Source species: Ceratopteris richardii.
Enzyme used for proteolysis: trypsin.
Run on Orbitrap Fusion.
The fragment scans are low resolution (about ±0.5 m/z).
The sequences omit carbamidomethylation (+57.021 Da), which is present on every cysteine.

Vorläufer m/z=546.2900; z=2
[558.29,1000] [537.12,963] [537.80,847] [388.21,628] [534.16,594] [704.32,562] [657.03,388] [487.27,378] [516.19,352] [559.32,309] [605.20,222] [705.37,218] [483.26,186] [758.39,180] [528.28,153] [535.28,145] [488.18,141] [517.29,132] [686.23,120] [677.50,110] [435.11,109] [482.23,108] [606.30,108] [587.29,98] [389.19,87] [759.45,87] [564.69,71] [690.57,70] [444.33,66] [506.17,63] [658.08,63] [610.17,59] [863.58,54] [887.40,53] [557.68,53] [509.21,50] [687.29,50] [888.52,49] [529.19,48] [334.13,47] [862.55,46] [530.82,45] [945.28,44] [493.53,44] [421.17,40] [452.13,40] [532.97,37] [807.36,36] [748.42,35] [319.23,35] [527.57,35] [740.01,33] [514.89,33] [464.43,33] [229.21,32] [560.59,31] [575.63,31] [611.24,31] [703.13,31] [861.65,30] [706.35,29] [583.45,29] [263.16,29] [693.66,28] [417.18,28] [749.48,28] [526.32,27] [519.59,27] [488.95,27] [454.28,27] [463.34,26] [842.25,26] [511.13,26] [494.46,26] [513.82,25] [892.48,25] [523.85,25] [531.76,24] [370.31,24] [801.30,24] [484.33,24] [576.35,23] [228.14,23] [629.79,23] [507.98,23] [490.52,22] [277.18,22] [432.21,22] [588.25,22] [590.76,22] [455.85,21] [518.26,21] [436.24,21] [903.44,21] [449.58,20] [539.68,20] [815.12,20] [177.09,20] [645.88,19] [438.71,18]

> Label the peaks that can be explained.
177.09 = a2 | 334.13 = b3 | 388.21 = y4 | 389.19 = y4 M+1 | 417.18 = b4-H2O | 435.11 = b4 | 436.24 = b4 M+1 | 487.27 = y5 | 488.18 = y5 M+1 | 516.19 = b5-H2O | 517.29 = b5-H2O M+1 | 534.16 = b5 | 535.28 = b5 M+1 | 537.12 = precursor-H2O++ | 558.29 = y6 | 559.32 = y6 M+1 | 587.29 = b6-H2O | 588.25 = b6-H2O M+1 | 605.20 = b6 | 606.30 = b6 M+1 | 686.23 = b7-H2O | 687.29 = b7-H2O M+1 | 704.32 = b7 | 705.37 = b7 M+1 | 758.39 = y8 | 759.45 = y8 M+1 | 801.30 = b8 | 887.40 = y9

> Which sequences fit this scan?
GFETVAVPSGK
Confidence: high
Alternatives: none

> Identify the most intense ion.
The peak at m/z 558.29 comes from y6, that is, the last 6 residues (AVPSGK), charge 1+.

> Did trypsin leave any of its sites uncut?
Missed cleavages: none.